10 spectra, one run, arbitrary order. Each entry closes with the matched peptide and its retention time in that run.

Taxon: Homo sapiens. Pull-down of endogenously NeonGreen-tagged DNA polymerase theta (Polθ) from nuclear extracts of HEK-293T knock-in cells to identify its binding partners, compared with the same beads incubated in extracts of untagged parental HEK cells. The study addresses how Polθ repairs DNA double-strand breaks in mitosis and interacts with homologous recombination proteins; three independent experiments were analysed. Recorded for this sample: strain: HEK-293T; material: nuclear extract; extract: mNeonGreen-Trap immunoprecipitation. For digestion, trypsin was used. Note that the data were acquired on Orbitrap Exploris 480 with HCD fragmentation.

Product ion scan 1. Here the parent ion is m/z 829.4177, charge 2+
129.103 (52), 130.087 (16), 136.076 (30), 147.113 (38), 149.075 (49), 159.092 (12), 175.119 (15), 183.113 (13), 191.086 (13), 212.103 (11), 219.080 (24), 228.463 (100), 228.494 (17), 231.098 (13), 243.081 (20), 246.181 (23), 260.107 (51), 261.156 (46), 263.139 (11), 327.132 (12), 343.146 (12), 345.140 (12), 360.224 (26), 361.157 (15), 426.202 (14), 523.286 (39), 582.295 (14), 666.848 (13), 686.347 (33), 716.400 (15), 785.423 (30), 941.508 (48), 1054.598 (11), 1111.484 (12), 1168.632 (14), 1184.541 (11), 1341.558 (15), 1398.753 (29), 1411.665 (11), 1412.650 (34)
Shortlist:
#1 MQTENLGVVYYVNK, probability 99%
Identified fragments: 129.103: y1-H2O; 260.107: b2; 941.508: y8; 261.156: y2; 523.286: y4; 147.113: y1; 686.347: y5; 136.076: immonium Y; 785.423: y6; 1398.753: y12; 360.224: y3; 243.081: b2-NH3; 130.087: y1-NH3; 361.157: b3; 1168.632: y10; 426.202: internal VYY; 231.098: internal TE; 345.140: internal TEN; 327.132: internal TEN-H2O; 343.146: b3-H2O; 263.139: internal VY; 1054.598: y9
Retention time: 61.1 min

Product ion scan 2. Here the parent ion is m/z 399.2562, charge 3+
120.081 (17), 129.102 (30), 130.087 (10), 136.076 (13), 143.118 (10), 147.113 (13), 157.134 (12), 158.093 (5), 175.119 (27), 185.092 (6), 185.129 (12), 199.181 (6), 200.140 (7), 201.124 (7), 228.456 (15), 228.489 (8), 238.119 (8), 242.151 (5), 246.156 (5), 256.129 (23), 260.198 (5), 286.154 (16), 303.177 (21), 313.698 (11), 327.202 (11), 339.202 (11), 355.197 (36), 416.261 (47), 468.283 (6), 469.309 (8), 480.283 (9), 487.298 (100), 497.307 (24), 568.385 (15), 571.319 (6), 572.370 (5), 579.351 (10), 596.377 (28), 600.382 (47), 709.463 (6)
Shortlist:
#1 KLPSAVIALQR, probability 99%
Identified fragments: 487.298: y4; 600.382: y5; 416.261: y3; 355.197: internal PSAV; 596.377: b6; 175.119: y1; 497.307: b5; 256.129: internal PSA; 303.177: y2; 286.154: y2-NH3; 568.385: a6; 157.134: internal IA-CO; 185.129: internal IA; 579.351: b6-NH3; 480.283: b5-NH3; 238.119: internal PSA-H2O; 709.463: b7; 185.092: internal PS; 468.283: internal PSAVI; 242.151: internal LQ; 158.093: y1-NH3
Retention time: 46.6 min

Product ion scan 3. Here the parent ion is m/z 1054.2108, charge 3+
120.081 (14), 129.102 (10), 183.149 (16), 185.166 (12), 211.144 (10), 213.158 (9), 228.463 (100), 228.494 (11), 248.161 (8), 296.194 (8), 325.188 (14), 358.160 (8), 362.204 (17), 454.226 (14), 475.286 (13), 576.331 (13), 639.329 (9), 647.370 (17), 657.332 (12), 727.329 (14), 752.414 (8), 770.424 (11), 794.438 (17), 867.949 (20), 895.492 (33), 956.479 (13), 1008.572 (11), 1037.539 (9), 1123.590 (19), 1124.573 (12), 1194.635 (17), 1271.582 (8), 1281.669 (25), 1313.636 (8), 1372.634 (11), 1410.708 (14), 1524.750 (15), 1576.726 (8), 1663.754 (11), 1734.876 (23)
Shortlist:
#1 LVTVDEIGEVEELPLNESADITFATLNTK, probability 99%
Identified fragments: 895.492: y8; 1281.669: y12; 1734.876: y16; 867.949: y16++; 1123.590: y10; 647.370: y6; 794.438: y7; 1194.635: y11; 362.204: y3; 183.149: internal LP-CO; 1524.750: y14; 325.188: internal PLN; 120.081: immonium F; 454.226: internal PLNE; 1410.708: y13; 576.331: y5; 956.479: b9; 475.286: y4; 185.166: a2; 770.424: b7; 1008.572: y9; 211.144: internal LP; 129.102: y1-H2O; 639.329: b6-H2O; 213.158: b2; 1037.539: b10-H2O; 358.160: internal DEI; 248.161: y2; 752.414: b7-H2O; 296.194: b3-H2O; 1313.636: b12
Retention time: 101.1 min

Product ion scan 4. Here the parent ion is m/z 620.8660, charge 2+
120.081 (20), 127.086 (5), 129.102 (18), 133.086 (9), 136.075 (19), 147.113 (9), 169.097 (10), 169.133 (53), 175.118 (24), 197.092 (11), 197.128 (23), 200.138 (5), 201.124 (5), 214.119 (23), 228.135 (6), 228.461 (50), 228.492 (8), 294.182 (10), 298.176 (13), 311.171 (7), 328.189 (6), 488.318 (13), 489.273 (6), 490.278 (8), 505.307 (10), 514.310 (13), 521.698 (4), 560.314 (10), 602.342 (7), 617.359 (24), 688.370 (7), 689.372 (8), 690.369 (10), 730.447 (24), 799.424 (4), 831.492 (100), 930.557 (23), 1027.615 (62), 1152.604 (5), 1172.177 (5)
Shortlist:
#1 VNPVTLETVLR, probability 99%
Identified fragments: 831.492: y7; 1027.615: y9; 169.133: internal PV-CO; 617.359: y5; 730.447: y6; 175.118: y1; 197.128: internal PV; 214.119: b2; 930.557: y8; 298.176: internal PVT; 488.318: y4; 514.310: y9++; 197.092: b2-NH3; 505.307: y9-H2O++; 311.171: b3; 201.124: internal VT
Retention time: 66.3 min

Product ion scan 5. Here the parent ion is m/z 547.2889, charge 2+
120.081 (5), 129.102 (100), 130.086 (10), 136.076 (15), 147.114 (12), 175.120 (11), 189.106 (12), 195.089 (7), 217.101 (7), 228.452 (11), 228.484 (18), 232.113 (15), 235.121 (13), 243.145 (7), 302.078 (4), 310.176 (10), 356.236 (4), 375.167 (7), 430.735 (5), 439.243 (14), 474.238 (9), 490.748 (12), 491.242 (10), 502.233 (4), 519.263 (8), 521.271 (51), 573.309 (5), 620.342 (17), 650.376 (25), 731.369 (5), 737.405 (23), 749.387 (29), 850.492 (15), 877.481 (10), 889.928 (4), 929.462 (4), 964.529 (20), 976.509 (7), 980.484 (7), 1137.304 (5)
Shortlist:
#1 LCKEVPNYK, probability 99%
Identified fragments: 129.102: y1-H2O; 521.271: y4; 749.387: y6; 620.342: y5; 232.113: internal CK; 136.076: immonium Y; 439.243: y7++; 189.106: a2; 147.114: y1; 490.748: y8++; 877.481: y7; 130.086: y1-NH3; 310.176: y2; 474.238: b4; 217.101: b2; 980.484: y8; 375.167: internal PNY; 430.735: y7-NH3++; 573.309: b5; 731.369: y6-H2O; 929.462: b8-H2O
Retention time: 27.2 min

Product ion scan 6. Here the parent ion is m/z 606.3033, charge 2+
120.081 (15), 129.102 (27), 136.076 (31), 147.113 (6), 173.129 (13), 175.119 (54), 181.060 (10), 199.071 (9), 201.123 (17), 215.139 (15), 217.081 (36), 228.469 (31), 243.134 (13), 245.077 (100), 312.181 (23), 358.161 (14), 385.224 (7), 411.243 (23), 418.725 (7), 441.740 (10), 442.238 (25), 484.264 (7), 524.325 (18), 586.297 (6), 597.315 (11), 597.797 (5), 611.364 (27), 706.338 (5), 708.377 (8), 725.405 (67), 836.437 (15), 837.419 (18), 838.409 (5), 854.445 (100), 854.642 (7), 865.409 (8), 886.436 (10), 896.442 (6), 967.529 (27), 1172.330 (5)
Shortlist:
#1 DEIENSIVHR, probability 99%
Identified fragments: 245.077: b2; 854.445: y7; 725.405: y6; 175.119: y1; 217.081: a2; 967.529: y8; 611.364: y5; 312.181: y2; 411.243: y3; 524.325: y4; 837.419: y7-NH3; 201.123: internal SI; 215.139: internal EI-CO; 836.437: y7-H2O; 358.161: b3; 173.129: internal SI-CO; 243.134: internal EI; 708.377: y6-NH3; 418.725: y7-H2O++; 484.264: y8++; 597.797: precursor-NH3++
Retention time: 38.5 min

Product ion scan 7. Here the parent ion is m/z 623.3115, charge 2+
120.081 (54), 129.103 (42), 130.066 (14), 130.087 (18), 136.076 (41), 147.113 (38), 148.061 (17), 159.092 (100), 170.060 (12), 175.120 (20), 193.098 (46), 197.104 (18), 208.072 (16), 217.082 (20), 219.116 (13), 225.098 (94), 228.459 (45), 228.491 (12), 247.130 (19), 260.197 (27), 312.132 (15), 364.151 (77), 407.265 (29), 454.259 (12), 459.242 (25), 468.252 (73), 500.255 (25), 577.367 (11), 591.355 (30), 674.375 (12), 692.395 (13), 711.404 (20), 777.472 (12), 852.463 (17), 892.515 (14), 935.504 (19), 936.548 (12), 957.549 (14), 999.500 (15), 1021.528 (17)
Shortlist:
#1 SHSLKDLAM(+15.99)VE, probability 99%
Identified fragments: 225.098: b2; 500.255: b9++; 459.242: y8-NH3++; 935.504: b9-CH4SO; 247.130: y2; 197.104: a2; 148.061: y1; 852.463: b8; 1021.528: y9; 312.132: b3; 999.500: b9
Retention time: 42.2 min

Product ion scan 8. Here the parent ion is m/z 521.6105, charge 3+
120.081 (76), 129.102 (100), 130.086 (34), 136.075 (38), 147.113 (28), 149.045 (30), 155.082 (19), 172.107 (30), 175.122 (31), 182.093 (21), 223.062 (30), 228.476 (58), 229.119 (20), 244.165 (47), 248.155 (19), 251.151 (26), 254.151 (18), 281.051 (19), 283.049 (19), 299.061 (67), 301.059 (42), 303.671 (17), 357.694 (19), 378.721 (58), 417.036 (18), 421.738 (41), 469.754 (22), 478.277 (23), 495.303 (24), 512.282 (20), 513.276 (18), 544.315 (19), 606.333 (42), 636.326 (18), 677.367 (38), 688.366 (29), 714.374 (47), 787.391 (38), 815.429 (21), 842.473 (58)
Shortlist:
#1 HLLNQAVGEEEVPK, probability 99%
Identified fragments: 129.102: y1-H2O; 244.165: y2; 606.333: b5; 677.367: b6; 787.391: y7; 130.086: y1-NH3; 147.113: y1; 251.151: b2; 478.277: b4; 303.671: b5++
Retention time: 41.3 min

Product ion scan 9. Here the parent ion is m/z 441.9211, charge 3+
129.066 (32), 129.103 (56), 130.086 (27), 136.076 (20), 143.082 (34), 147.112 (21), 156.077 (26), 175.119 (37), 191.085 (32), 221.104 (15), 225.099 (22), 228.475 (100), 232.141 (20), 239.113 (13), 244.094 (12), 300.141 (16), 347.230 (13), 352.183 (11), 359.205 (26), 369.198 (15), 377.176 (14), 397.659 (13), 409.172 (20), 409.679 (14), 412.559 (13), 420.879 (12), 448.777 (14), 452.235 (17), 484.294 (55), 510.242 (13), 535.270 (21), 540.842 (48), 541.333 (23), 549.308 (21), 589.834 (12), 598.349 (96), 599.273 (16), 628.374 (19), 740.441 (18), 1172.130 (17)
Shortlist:
#1 GADLARPGVKPSR, probability 99%
Identified fragments: 598.349: y11++; 484.294: y9++; 540.842: y10++; 175.119: y1; 129.066: b2; 359.205: y3; 740.441: y7; 448.777: y8++; 244.094: b3; 589.834: y11-NH3++
Retention time: 17.6 min

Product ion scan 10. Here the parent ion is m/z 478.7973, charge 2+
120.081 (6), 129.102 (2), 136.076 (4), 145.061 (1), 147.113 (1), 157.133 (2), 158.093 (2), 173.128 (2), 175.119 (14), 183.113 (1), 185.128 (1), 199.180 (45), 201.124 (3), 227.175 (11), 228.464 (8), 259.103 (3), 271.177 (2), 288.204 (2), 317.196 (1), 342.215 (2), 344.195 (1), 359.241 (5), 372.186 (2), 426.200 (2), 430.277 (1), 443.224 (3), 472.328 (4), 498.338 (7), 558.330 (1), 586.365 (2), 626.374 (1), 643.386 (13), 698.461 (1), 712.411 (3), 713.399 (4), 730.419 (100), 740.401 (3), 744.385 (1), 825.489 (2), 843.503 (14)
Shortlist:
#1 LLSGNLALR, probability 99%
Identified fragments: 730.419: y7; 199.180: a2; 843.503: y8; 175.119: y1; 643.386: y6; 227.175: b2; 359.241: y3; 472.328: y4; 713.399: y7-NH3; 259.103: internal SGN; 712.411: y7-H2O; 201.124: internal LS; 271.177: y2-NH3; 288.204: y2; 586.365: y5; 173.128: internal LS-CO; 342.215: y3-NH3; 158.093: y1-NH3; 825.489: y8-H2O; 372.186: internal LSGN; 157.133: internal LA-CO; 185.128: internal LA; 183.113: internal LS-H2O; 145.061: internal SG
Retention time: 51.4 min